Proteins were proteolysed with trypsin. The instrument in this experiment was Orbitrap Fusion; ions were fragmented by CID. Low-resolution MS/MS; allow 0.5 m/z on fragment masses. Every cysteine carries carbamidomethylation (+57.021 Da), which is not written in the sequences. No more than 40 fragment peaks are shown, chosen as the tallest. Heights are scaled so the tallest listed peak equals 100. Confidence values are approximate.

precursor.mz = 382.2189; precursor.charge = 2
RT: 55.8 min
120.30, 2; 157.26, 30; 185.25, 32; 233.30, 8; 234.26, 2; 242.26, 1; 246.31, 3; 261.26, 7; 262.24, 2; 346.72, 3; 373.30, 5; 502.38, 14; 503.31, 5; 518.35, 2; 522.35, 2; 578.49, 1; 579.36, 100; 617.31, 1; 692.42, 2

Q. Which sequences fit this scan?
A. ALGFEVK (confidence 99%)

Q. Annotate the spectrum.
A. 246.31 [y2+ +VK], 522.35 [y4+ +FE], 579.36 [y5+ +G], 346.72 [y6++ +L], 185.25 [b2+ +AL], 242.26 [b3+ +G], 518.35 [b5+ +FE], 157.26 [a2+], 373.30 [p-H2O++]

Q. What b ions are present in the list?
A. b2, b3 and b5.

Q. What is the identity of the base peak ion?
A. For m/z 579.36, the assignment is y5+: the last 5 residues (GFEVK), charge 1+.

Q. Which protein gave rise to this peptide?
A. EF-hand domain-containing protein (AB1Y20_020399, A0AB34JUZ8), residues 81 to 87.